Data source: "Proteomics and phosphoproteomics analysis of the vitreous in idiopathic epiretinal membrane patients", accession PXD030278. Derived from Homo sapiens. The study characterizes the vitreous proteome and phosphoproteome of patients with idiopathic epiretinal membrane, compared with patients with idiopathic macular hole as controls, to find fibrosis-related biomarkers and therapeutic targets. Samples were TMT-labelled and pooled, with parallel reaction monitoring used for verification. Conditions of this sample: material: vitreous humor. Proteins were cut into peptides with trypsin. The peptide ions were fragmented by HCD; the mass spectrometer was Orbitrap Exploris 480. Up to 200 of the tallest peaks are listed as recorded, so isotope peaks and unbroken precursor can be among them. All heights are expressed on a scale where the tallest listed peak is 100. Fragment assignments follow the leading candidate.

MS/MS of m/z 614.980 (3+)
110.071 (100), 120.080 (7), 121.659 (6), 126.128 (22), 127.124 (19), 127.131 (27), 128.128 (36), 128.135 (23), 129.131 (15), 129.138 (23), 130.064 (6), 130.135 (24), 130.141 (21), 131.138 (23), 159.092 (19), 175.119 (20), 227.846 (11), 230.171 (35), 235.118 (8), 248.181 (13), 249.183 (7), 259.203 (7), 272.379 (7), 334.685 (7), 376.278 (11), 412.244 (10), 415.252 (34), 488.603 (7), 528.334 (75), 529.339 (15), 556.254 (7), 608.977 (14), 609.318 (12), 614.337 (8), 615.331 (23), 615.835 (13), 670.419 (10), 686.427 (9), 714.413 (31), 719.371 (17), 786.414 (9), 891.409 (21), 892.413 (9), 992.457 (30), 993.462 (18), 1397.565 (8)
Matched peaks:
y1	175.12
y6	719.37
y8	891.41
y9	992.46
b2	415.25
b3	528.33
b4	714.41
y10-H2O 2+	556.25
p-H2O 3+	608.98
imm(H)	110.07
imm(W)	159.09
tag ion	230.17
reporter	126.13
reporter	127.12
reporter	127.13
reporter	128.13
reporter	128.14
reporter	129.13
reporter	129.14
reporter	130.14
reporter	130.14
reporter	131.14
b3 isotope	529.34
y8 isotope	892.41
y9 isotope	993.46
Candidates, best first:
* [+229.1629]-NALWHTGDTESQVR (99%)
PTMs: a TMT 6/10/11-plex tag on the N-terminus | Theoretical neutral mass: 1841.9223 Da | Backbone bonds with an ion: 7 of 13 | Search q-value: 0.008 | Protein match: Cartilage oligomeric matrix protein (COMP, P49747) | Protein positions: 652-665 | Protein's organism: Homo sapiens